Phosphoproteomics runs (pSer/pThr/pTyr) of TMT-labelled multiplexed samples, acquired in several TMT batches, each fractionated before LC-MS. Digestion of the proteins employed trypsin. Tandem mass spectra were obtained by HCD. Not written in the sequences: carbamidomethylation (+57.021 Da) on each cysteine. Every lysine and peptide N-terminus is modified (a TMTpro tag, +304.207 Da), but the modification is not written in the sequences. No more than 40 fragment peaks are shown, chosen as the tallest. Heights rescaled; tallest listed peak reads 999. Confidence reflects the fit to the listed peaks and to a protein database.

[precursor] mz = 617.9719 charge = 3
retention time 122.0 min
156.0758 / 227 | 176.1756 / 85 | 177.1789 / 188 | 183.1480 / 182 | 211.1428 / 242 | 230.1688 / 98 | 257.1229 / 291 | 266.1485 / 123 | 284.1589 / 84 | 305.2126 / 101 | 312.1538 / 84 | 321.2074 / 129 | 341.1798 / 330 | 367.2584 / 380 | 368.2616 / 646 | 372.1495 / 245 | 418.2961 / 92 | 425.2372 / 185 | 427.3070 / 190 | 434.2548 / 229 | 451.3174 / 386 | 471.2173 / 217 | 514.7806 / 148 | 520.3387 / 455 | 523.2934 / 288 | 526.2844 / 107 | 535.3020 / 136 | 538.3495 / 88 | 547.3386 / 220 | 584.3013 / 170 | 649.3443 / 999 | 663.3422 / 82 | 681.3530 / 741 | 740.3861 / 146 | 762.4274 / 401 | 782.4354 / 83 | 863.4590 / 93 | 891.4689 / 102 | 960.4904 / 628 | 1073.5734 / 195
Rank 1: ETNLES[Phospho]LPLVDTH 99%
Chemical formula: C71[13C]7H128N17[15N]2O30P
Calculated monoisotopic mass: 1850.8988 Da
Intensity explained: 60%
Precursor neutral mass: 1850.894 Da
Termini: one end was not made by the enzyme
Ions assigned:
  156.08 y1
  183.15 internal LP-CO
  211.14 internal LP
  257.12 y2
  305.21 intact tag
  341.18 y6 2+
  372.15 y3
  425.24 internal PLVD
  434.25 b1
  471.22 y4
  526.28 internal PLVDT
  535.30 b2
  584.30 y5
  649.34 b3
  663.34 y6-H2O
  681.35 y6
  762.43 b4
  863.46 y8-H3PO4
  891.47 b5
  960.49 b6-H3PO4
  1073.57 b7-H3PO4